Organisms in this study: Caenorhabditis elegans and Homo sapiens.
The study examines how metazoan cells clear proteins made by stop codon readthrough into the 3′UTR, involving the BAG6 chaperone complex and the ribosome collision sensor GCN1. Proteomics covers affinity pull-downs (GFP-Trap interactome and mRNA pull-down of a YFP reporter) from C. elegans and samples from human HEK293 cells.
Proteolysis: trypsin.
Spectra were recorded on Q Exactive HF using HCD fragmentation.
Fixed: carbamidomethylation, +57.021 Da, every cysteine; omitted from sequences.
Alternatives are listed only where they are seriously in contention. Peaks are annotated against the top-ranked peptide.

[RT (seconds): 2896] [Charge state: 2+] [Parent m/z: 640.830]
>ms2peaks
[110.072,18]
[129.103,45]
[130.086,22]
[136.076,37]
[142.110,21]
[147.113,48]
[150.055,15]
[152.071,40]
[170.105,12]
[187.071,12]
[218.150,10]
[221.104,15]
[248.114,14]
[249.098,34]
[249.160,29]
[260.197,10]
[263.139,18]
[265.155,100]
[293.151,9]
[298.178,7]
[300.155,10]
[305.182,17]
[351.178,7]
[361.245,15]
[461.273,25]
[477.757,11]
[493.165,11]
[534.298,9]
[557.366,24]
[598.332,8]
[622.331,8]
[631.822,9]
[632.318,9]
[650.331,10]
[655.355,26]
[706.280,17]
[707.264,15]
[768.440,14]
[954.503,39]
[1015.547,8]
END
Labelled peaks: y1 +K at 147.113; y2 +I at 260.197; y3 +T at 361.245; y5 +PV at 557.366; y1-H2O at 129.103; y1-NH3 at 130.086; b2-H2O at 248.114; b2-NH3 at 249.098; b4-NH3 at 493.165; b6-H2O at 706.280; b6-NH3 at 707.264; p-H2O^2 at 631.822; p-NH3^2 at 632.318; int(PVT) at 298.178; immonium H at 110.072
Likeliest peptide: QHEDVDPVTIK (high)
Modified residues: none
Formula: C55H89N15O20
Calculated monoisotopic mass: 1279.6408 Da
Protein match: arginine kinase (argk-1, O45518)
Location: 10-20
Organism: Caenorhabditis elegans
Observed mass: 1279.645 Da
Order taken from the database: Q1-D6, P7-V8